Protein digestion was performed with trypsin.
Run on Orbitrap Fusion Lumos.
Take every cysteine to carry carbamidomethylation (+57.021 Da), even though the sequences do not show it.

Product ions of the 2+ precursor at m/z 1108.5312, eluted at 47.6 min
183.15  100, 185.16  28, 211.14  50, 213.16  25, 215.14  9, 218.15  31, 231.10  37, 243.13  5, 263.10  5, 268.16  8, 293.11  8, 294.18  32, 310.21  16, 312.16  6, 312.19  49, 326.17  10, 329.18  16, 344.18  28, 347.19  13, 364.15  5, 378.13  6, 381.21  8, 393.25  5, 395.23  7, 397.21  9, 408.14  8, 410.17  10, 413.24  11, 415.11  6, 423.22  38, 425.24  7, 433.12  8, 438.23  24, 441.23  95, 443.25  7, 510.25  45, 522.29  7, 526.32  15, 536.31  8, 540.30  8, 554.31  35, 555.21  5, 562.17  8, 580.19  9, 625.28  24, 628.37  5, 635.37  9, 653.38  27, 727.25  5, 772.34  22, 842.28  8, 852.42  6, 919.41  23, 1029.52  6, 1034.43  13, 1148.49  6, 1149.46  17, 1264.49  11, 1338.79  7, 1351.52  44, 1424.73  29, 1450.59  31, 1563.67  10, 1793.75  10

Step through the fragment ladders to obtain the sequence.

The uncharged mass of the precursor at m/z 1108.5312 (2+) is 2215.048 Da.

Reading the y ions from the C-terminus, with water plus a proton (19.018) as the start:
y2 218.15: +199.13 = a mass that would fit A + K
y3 347.19: +129.04 = E
y4 510.25: +163.06 = Y
y5 625.28: +115.03 = D
y6 772.34: +147.06 = F
y7 919.41: +147.07 = F
y8 1034.43: +115.02 = D
y9 1149.46: +115.03 = tentatively D
y10 1264.49: +115.03 = D
y11 1351.52: +87.03 = S
y12 1450.59: +99.07 = V
y13 1563.67: +113.08 = L/I
y15 1793.75: +230.08 = a mass that would fit E + T
What remains between the final y ion and the whole peptide (MH+)? 422.31 = residues not identified by this step

Start at 1.007 (a proton) and follow the b series from the N-terminus:
b2 213.16: +212.15 = a mass that would fit L/I + V
b3 310.21: +97.05 = P
b ion 653.38: +343.17 = residues not identified by this step

Given the precursor mass, the b ion at 310.21 and the y ion at 1793.75 break bonds that are 113.10 apart: L/I

Together the steps give <gap 212.15>PL<gap 230.08>LVSD<gap 115.03>DFFDYE<gap 199.13>, with each open stretch written as its mass. L is written for L/I.

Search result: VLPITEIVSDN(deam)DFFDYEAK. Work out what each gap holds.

VL weighs 212.152, for the gap of 212.15.
TE weighs 230.090, for the gap of 230.08.
N(deam) weighs 115.027, for the gap of 115.03.
AK weighs 199.132, for the gap of 199.13.
The whole peptide comes to 2215.057 Da, against 2215.048 measured.

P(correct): 0.99
Assigned peaks: a2 at 185.16, b2 at 213.16, y2 at 218.15, int. PIT-H2O at 294.18, b3 at 310.21, int. PIT at 312.19, int. ITE-H2O at 326.17, y3-H2O at 329.18, int. ITE at 344.18, y3 at 347.19, int. YEA at 364.15, int. N(deam)DF at 378.13, int. DYE at 408.14, int. DFF at 410.17, int. SDN(deam)D at 433.12, int. PITE at 441.23, int. TEIV at 443.25, y4 at 510.25, int. PITEI at 554.31, int. FDYE at 555.21, y5 at 625.28, b6-H2O at 635.37, b6 at 653.38, y6 at 772.34, y7 at 919.41, y8 at 1034.43, y9 at 1149.46, y10 at 1264.49, y11 at 1351.52, y12 at 1450.59, y13 at 1563.67, y15 at 1793.75